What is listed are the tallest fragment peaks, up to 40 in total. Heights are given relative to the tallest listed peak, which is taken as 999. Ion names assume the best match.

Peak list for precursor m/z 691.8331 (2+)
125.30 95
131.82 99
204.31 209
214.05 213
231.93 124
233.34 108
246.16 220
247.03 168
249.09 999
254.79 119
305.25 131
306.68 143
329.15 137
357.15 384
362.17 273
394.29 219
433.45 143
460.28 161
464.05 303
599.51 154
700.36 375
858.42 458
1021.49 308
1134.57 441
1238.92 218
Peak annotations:
m/z 246.16: y2 +AR
m/z 700.36: y6
m/z 858.42: y8 +SA
m/z 1021.49: y9 +Y
m/z 1134.57: y10 +I
m/z 249.09: b2 +TM[Oxidation]
m/z 362.17: b3 +I
Best match: TM[Oxidation]IYSAPLEDAR
Estimated confidence: high, 90%
PTMs: oxidation on M2
Calculated mass: 1381.6548 Da
Error: -2.3 ppm
Bond coverage: 5 of 11

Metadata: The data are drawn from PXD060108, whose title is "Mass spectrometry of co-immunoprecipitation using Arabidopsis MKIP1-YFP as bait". This sample is of Arabidopsis thaliana origin. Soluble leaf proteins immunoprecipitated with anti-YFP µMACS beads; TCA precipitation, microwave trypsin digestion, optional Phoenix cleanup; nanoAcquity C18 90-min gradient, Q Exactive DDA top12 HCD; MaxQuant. The peptides come from proteins digested with trypsin. The mass spectrometer used for acquisition was Q Exactive. Charge deconvolution was applied to those fragments whose charge was readable.